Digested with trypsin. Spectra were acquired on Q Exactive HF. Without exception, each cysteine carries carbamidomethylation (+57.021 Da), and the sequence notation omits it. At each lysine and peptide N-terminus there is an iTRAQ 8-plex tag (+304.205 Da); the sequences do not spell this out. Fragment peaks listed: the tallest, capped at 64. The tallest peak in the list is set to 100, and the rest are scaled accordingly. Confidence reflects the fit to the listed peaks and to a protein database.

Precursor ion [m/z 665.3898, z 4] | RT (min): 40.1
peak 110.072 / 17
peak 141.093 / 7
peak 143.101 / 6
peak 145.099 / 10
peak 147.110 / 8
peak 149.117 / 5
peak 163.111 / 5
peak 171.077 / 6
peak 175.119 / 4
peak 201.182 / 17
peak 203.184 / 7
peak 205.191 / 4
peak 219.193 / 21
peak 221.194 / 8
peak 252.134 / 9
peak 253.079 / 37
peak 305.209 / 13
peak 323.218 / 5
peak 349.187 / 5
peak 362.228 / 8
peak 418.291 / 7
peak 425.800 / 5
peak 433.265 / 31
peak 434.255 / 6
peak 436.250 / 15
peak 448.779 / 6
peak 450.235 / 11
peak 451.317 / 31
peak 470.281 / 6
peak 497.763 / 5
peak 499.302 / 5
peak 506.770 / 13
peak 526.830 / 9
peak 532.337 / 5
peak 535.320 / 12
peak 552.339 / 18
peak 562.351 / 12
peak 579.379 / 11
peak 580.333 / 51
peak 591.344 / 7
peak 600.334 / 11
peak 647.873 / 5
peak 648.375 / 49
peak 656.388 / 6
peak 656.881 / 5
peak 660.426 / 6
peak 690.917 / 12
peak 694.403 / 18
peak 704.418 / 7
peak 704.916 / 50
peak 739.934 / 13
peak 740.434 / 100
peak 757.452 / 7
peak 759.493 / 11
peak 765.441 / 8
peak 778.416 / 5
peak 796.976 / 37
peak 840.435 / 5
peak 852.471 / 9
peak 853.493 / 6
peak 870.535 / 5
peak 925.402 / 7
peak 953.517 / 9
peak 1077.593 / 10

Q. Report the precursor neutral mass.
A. Using (m/z − 1.00728) × 4, the mass is 2657.530 Da.

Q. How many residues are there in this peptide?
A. The peptide has 16 residues.

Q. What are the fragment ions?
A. 451.317 [y1 +K], 579.379 [y2 +Q], 694.403 [y3 +D], 765.441 [y4 +A], 852.471 [y5 +S], 953.517 [y6 +T], 425.800 [b2²⁺ +KL], 526.830 [b4²⁺ +SD], 648.375 [b6²⁺ +EN], 704.916 [b7²⁺ +L], 740.434 [b8²⁺ +A], 796.976 [b9²⁺ +L], 562.351 [y2-NH3]

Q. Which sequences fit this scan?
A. KLSDENLALITSADQK
Probability: 0.99

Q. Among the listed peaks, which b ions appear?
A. b2, b4, b6, b7, b8 and b9.

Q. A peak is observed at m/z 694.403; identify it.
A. That's y3 at m/z 694.403, in other words the last 3 residues (DQK), charge 1+.

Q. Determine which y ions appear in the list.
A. y1, y2, y3, y4, y5 and y6.